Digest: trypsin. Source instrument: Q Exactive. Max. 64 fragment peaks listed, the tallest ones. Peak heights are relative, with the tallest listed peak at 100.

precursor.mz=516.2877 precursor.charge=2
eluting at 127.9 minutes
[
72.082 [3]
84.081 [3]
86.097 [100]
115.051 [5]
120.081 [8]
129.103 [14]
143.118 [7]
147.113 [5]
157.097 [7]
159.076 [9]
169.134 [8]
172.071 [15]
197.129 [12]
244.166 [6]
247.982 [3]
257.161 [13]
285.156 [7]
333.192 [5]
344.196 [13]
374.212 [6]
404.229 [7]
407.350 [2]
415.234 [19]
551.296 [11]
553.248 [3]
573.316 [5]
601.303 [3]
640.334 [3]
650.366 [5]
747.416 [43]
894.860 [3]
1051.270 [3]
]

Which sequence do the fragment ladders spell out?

The precursor at m/z 516.2877, charge 2+, has a neutral mass of 1030.561 Da.

y series, C-terminal residue first, counted from water plus a proton (19.018):
y1 147.113: +128.095 = K
y2 333.192: +186.079 = W
y3 404.229: +71.037 = A
y4 551.296: +147.067 = F
y5 650.366: +99.070 = V
y6 747.416: +97.050 = P
From the end of the y ladder to the whole peptide (MH+): 284.15 = maybe Q + R; order not shown

b ladder (N-terminus first), start = proton (1.007):
b? 115.051: +114.044 = maybe N, or G + G
b? 172.071: +57.020 = G
b? 285.156: +113.085 = L/I

Sequence with mass gaps: {114.044}GLPVFAWK. Read L as L or I.

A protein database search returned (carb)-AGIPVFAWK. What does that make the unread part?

Gap 114.044 -> (carb)-A (114.043)
Whole peptide: calculated 1030.560 Da, measured 1030.561.

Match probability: 85%
Peak assignments:
ion	m/z
L/I immonium	86.097
y6	747.416
int PVFA	415.234
b2	172.071
y1-H2O	129.103
a3	257.161
int PVF	344.196
int PV	197.129
y4	551.296
int PV-CO	169.134
F immonium	120.081
y3	404.229
b3	285.156
y6++	374.212
y2	333.192
y5	650.366
b1	115.051
y1	147.113
K-NH3 immonium	84.081
V immonium	72.082